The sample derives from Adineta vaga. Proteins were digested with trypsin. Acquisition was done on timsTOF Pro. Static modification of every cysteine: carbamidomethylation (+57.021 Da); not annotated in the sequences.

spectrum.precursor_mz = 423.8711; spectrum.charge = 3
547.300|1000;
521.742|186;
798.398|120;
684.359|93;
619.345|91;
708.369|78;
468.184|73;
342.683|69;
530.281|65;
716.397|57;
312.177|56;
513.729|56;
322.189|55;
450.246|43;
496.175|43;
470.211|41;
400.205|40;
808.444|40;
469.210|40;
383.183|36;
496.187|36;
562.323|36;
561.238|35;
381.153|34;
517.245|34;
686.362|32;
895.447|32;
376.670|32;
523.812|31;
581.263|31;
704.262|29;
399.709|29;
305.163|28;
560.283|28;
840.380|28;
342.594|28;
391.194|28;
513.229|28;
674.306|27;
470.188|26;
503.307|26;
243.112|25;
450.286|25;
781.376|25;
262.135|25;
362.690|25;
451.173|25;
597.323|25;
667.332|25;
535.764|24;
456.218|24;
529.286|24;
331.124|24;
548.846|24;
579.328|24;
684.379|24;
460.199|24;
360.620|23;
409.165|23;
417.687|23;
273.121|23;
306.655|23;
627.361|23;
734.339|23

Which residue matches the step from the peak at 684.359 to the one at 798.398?
With a residue mass of 114.043, asparagine (N) matches the gap of 114.039.

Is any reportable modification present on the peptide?
No, there is none to report.

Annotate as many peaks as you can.
322.189 y2; 450.246 y3; 547.300 y4; 684.359 y5; 342.683 y5^2+; 798.398 y6; 399.709 y6^2+; 521.742 y8^2+; 305.163 y2-NH3; 529.286 y4-H2O; 530.281 y4-NH3; 667.332 y5-NH3; 781.376 y6-NH3; 391.194 y6-NH3^2+; 513.229 y8-NH3^2+; 381.153 internal ENH

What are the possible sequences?
GGIDENHPQFR
Posterior probability: 99%

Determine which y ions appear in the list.
y2, y3, y4, y5, y6 and y8.

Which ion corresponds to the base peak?
Ion y4 is the peak at m/z 547.300: the last 4 residues (PQFR), charge 1+.

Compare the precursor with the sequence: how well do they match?
Compared with the calculated m/z (423.8705), the error amounts to +1.3 ppm.

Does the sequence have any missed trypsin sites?
None present.